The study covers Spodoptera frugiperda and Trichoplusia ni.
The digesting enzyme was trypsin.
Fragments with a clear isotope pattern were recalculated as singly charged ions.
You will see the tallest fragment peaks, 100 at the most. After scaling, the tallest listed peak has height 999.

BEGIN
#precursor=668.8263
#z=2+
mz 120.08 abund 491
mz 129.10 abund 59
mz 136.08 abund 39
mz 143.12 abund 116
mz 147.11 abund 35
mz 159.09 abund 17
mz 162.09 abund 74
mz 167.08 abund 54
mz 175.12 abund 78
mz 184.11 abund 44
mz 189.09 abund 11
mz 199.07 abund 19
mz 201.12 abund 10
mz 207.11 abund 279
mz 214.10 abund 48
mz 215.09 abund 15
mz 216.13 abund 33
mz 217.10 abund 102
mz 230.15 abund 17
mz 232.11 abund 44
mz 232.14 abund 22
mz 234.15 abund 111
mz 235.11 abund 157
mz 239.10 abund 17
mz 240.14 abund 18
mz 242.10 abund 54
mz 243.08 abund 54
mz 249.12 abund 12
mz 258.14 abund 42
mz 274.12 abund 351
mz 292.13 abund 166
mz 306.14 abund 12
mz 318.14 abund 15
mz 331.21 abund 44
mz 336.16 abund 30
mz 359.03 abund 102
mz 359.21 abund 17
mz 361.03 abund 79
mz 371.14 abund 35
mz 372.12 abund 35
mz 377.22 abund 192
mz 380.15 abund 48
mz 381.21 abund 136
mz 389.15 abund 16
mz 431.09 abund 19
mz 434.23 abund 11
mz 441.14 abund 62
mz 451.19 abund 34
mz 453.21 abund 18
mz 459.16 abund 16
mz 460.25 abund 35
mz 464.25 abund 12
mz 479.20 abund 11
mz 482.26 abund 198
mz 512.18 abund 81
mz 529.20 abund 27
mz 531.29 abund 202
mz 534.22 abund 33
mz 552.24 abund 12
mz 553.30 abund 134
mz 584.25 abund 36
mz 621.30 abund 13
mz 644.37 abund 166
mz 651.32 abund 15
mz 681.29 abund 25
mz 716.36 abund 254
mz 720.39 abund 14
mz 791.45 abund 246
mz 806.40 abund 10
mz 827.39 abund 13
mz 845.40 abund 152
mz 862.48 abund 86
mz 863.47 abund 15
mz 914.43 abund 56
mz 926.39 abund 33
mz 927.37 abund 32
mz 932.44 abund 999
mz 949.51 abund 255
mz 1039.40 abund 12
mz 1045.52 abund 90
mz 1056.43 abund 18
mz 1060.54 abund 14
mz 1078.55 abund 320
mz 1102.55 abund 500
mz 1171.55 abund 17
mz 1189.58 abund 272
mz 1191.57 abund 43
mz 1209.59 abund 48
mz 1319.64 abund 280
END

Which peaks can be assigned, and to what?
| m/z | ion |
|---|---|
| 147.11 | y1 +K |
| 234.15 | y2 +S |
| 381.21 | y3 +F |
| 482.26 | y4 +T |
| 553.30 | y5 +A |
| 716.36 | y6 +Y |
| 845.40 | y7 +E |
| 932.44 | y8 +S |
| 1045.52 | y9 +I |
| 1102.55 | y10 +G |
| 1189.58 | y11 +S |
| 235.11 | b2 +FS |
| 292.13 | b3 +G |
| 129.10 | y1-H2O |
| 216.13 | y2-H2O |
| 464.25 | y4-H2O |
| 914.43 | y8-H2O |
| 217.10 | b2-H2O |
| 274.12 | b3-H2O |
| 207.11 | a2 |
| 201.12 | internal IS |
| 240.14 | internal SGI-H2O |
| 249.12 | internal TF |
| 258.14 | internal SGI |
| 318.14 | internal YAT-H2O |
| 336.16 | internal YAT |
| 380.15 | internal SEY |
| 451.19 | internal SEYA |
| 120.08 | immonium F |
| 136.08 | immonium Y |

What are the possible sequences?
FSGISEYATFSK
Confidence: 0.99